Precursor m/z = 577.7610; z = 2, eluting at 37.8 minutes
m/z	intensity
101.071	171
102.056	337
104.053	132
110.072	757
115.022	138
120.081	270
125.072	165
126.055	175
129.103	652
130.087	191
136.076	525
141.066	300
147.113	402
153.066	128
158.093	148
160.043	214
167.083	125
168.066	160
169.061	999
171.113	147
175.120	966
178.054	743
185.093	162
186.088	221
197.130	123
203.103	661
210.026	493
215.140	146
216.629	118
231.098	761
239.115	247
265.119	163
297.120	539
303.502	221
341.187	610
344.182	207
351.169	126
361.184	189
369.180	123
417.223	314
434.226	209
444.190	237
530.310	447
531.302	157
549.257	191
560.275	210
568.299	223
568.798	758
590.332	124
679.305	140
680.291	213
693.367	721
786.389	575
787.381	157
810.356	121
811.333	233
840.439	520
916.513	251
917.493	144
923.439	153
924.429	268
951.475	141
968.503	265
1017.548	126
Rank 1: TELMMN[Deamidated]TGEK - confident
Mods: deamidation on N6 | Calculated monoisotopic mass: 1153.4995 Da | Precursor error: +6.9 ppm | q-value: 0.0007 | Order taken from the database: T1-E2, T7-E9
Assignments:
- 102.056: immonium E
- 104.053: immonium M
- 129.103: y1-H2O
- 130.087: y1-NH3
- 147.113: y1
- 203.103: a2
- 231.098: b2
- 344.182: b3
- 434.226: y4
- 549.257: y5
- 680.291: y6
- 811.333: y7

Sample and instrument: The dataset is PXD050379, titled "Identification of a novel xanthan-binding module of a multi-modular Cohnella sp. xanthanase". The biological material was derived from Cohnella sp. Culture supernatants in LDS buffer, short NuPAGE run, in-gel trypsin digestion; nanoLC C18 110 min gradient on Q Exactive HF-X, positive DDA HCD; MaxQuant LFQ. Recorded for this sample: strain: 56 VKM B-36720; genome: JAZDQE000000000; material: culture supernatant (secretome); extract: in-gel tryptic digest. Peptides were produced with trypsin as the protease. These are HCD spectra.